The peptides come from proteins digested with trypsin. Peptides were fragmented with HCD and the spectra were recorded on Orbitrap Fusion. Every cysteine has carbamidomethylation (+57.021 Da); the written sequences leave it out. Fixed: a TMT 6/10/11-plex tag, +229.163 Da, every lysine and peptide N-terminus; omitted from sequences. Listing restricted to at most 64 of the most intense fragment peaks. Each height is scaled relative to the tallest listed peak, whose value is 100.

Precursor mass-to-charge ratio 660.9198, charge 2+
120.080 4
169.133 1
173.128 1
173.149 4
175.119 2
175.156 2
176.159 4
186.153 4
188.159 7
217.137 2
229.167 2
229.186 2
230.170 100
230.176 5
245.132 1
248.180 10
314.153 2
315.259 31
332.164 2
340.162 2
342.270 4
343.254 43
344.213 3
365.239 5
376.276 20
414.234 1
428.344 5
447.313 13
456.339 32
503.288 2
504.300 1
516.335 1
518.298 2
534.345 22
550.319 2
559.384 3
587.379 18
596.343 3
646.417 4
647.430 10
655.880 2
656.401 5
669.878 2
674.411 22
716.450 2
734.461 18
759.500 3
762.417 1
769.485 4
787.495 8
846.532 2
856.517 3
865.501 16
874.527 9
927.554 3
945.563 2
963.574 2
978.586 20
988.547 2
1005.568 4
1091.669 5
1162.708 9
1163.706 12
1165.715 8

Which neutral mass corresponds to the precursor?
1319.825 Da [(m/z − 1.00728) × 2].

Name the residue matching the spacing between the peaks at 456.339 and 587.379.
The interval measures 131.040 and matches methionine (M), residue mass 131.040.

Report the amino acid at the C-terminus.
Lysine (K)

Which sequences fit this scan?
{"ILMSLSAK": "99%"}

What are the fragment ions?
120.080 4 ?
169.133 1 ?
173.128 1 ?
173.149 4 ?
175.119 2 ?
175.156 2 ?
176.159 4 ?
186.153 4 ?
188.159 7 ?
217.137 2 internal LM-28
229.167 2 ?
229.186 2 ?
230.170 100 tag ion
230.176 5 ?
245.132 1 internal LM
248.180 10 ?
314.153 2 internal LMS-18
315.259 31 a1
332.164 2 internal LMS
340.162 2 ?
342.270 4 ?
343.254 43 b1
344.213 3 ?
365.239 5 ?
376.276 20 y1
414.234 1 ?
428.344 5 a2
447.313 13 y2
456.339 32 b2
503.288 2 ?
504.300 1 ?
516.335 1 y3-18
518.298 2 ?
534.345 22 y3
550.319 2 ?
559.384 3 a3
587.379 18 b3
596.343 3 ?
646.417 4 a4
647.430 10 y4
655.880 2 ?
656.401 5 b4-18
669.878 2 ?
674.411 22 b4
716.450 2 y5-18
734.461 18 y5
759.500 3 a5
762.417 1 ?
769.485 4 b5-18
787.495 8 b5
846.532 2 a6
856.517 3 b6-18
865.501 16 y6
874.527 9 b6
927.554 3 b7-18
945.563 2 b7
963.574 2 ?
978.586 20 y7
988.547 2 ?
1005.568 4 ?
1091.669 5 ?
1162.708 9 ?
1163.706 12 ?
1165.715 8 ?

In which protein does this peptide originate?
Inositol polyphosphate-5-phosphatase A (Inpp5a, D3ZZX1), residues 351 to 358.

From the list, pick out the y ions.
y1, y2, y3, y4, y5, y6 and y7.